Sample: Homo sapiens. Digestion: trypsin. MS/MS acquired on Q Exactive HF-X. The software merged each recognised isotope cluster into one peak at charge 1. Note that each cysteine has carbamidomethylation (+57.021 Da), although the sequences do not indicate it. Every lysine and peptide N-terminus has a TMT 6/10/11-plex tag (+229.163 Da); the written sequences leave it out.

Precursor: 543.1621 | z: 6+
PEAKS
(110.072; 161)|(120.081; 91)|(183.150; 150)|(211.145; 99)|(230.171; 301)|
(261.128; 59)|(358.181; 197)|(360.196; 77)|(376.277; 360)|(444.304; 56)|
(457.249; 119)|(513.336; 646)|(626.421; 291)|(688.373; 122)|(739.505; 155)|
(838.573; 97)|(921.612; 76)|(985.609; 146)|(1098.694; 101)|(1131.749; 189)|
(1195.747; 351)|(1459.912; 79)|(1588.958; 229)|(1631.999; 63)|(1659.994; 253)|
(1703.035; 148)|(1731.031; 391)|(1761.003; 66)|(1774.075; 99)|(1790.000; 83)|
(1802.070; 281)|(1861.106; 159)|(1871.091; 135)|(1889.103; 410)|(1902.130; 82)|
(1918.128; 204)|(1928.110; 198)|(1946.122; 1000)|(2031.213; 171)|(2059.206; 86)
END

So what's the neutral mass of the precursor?
That works out to 3252.929 Da: (m/z − 1.00728) × 6.

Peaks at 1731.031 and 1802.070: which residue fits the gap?
With a residue mass of 71.037, alanine (A) matches the gap of 71.039.

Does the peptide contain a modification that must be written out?
Yes. Present: oxidation on M17.

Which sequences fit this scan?
TLEDGKKEAAASGLPLM[Oxidation]VIIHK
Probability correct: 99%

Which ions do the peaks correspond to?
110.072 immonium H
183.150 internal-LP-CO
211.145 internal-LP
230.171 whole tag
261.128 internal-LM[Oxidation]
358.181 internal-PLM[Oxidation]
360.196 internal-LM[Oxidation]V
376.277 y(1)
444.304 b(2)
457.249 internal-PLM[Oxidation]V
513.336 y(2)
626.421 y(3)
688.373 b(4)
739.505 y(4)
838.573 y(5)
921.612 y(6)-CH4SO
985.609 y(6)
1098.694 y(7)
1131.749 y(8)-CH4SO
1195.747 y(8)
1459.912 b(7)
1588.958 b(8)
1631.999 a(9)
1659.994 b(9)
1703.035 a(10)
1731.031 b(10)
1774.075 a(11)
1802.070 b(11)
1861.106 a(12)
1871.091 b(12)-H2O
1889.103 b(12)
1918.128 a(13)
1928.110 b(13)-H2O
1946.122 b(13)
2031.213 a(14)
2059.206 b(14)

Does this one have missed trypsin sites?
Number missed: 2, directly after K6 and K7.

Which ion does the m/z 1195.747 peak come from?
The peak at m/z 1195.747 is y(8): the last 8 residues (PLMVIIHK), charge 1+.

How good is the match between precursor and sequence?
The theoretical m/z is 543.1621, which gives an error of 0.0 ppm.

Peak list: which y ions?
y1, y2, y3, y4, y5, y6, y7 and y8.